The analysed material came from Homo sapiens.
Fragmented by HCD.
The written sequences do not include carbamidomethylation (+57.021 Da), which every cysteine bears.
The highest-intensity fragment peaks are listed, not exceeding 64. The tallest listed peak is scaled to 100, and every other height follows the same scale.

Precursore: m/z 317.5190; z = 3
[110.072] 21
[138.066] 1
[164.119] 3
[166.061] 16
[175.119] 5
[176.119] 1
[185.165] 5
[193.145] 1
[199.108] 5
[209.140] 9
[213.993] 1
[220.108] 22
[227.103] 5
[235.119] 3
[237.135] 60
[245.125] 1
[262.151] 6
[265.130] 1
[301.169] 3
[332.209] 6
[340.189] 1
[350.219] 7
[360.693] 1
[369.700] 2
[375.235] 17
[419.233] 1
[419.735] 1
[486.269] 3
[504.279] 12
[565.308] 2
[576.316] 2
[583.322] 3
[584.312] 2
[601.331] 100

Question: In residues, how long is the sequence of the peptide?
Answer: Peptide length = 8 residues.

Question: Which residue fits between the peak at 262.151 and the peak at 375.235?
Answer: The difference is 113.084, which corresponds to leucine or isoleucine (L/I), residue mass 113.084.

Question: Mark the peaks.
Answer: 175.12 (y1 +R), 262.15 (y2 +S), 375.24 (y3 +L), 504.28 (y4 +E), 601.33 (y5 +P), 301.17 (y5^2+), 369.70 (y6^2+ +H), 419.23 (y7^2+ +V), 350.22 (b3 +LVH), 576.32 (b5 +PE), 245.13 (y2-NH3), 486.27 (y4-H2O), 583.32 (y5-H2O), 360.69 (y6-H2O^2+), 332.21 (b3-H2O), 185.17 (a2), 199.11 (int. PE-CO), 209.14 (int. VH-CO), 227.10 (int. PE), 235.12 (int. HP), 237.14 (int. VH), 340.19 (int. PEL), 110.07 (imm(H))

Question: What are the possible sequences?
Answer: LVHPELSR
Estimated confidence: 0.99